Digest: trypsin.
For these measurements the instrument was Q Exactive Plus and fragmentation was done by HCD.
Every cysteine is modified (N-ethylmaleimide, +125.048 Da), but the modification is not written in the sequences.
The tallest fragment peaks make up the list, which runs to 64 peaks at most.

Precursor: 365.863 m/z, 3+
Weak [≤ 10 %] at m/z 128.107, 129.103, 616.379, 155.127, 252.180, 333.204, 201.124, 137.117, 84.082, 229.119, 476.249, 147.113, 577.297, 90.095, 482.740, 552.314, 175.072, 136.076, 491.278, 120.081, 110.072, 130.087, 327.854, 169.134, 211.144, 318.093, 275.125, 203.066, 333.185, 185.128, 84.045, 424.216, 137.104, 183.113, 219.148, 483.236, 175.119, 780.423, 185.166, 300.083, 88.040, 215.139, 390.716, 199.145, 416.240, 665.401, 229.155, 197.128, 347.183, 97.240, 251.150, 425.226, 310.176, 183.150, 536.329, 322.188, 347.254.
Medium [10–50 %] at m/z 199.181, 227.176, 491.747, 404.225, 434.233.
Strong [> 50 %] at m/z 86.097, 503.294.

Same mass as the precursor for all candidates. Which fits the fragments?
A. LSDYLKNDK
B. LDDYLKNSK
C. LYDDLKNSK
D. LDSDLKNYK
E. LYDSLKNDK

D. Match counts for b and y ions: 5 for A, 4 for B, 2 for C, 11 for D and 2 for E.

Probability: 99%
Annotated peaks: 147.113: y1; 310.176: y2; 424.216: y3; 552.314: y4; 665.401: y5; 333.204: y5++; 780.423: y6; 390.716: y6++; 434.233: y7++; 491.747: y8++; 229.119: b2; 129.103: y1-H2O; 130.087: y1-NH3; 425.226: y7-H2O++; 482.740: y8-H2O++; 483.236: y8-NH3++; 201.124: a2; 175.072: DS-CO internal; 203.066: DS internal; 300.083: DSD-H2O internal; 318.093: DSD internal; 84.082: imm(K-NH3); 86.097: imm(L/I); 88.040: imm(D); 136.076: imm(Y)